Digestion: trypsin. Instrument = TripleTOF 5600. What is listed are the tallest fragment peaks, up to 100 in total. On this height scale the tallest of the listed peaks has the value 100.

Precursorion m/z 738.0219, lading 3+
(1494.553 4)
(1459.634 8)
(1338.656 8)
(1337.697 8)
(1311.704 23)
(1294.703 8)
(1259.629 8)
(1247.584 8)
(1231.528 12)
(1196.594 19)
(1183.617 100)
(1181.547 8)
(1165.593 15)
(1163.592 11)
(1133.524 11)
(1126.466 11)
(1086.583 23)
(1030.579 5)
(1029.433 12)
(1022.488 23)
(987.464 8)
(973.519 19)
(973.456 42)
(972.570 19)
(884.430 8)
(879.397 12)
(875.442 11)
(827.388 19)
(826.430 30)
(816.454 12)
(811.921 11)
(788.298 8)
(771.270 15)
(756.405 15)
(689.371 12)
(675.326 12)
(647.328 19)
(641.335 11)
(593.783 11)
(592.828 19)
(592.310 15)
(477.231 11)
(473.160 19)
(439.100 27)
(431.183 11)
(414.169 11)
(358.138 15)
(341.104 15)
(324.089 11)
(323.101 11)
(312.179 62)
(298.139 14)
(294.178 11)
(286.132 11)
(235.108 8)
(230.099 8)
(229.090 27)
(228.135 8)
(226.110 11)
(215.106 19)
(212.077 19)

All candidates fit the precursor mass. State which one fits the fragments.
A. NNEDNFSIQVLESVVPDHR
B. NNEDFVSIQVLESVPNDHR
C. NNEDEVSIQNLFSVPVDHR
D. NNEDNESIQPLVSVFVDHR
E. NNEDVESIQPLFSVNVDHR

Selected: E, NNEDVESIQPLFSVNVDHR. Count the b and y ions that match: 4 for A, 8 for B, 10 for C, 4 for D and 12 for E.

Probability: 99%
Fragment ions: 229.090 b2, 235.108 internal FS, 312.179 y2, 341.104 b3-NH3, 358.138 b3, 473.160 b4, 592.310 y10++, 647.328 y11-H2O++, 756.405 y13++, 771.270 b7-NH3, 788.298 b7, 811.921 y14-H2O++, 826.430 y7, 1029.433 b9, 1086.583 y9, 1165.593 y10-H2O, 1183.617 y10, 1311.704 y11